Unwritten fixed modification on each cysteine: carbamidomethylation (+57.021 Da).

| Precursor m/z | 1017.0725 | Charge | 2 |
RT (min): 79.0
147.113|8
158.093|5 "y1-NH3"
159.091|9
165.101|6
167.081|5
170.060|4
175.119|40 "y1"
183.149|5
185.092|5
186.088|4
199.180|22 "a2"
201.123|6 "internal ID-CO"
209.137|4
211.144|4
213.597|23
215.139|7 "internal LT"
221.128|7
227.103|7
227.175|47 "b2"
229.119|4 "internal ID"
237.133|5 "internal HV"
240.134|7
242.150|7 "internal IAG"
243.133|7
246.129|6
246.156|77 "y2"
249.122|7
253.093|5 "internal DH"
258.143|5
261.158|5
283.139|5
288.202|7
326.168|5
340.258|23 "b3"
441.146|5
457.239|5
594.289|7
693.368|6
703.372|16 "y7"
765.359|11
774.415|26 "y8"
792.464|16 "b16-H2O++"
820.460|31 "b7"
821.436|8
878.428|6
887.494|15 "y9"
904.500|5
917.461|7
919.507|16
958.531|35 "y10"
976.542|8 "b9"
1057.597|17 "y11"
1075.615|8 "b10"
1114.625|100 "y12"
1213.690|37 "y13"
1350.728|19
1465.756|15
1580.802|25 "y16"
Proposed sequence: ILLIDDHVGVAIAGLTADAR [near certain, 99%]
Mods: none | Calculated monoisotopic mass: 2032.1317 Da | Precursor error: -0.6 ppm | Protein match: Proteasome subunit alpha type (DPMN_044911, A0A9D4HZ59) | Position in protein: 63-82

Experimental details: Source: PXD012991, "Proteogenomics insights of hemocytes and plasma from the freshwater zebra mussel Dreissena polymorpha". The analysed material came from Dreissena polymorpha. The peptides result from digestion with trypsin. For these measurements the instrument was Q Exactive.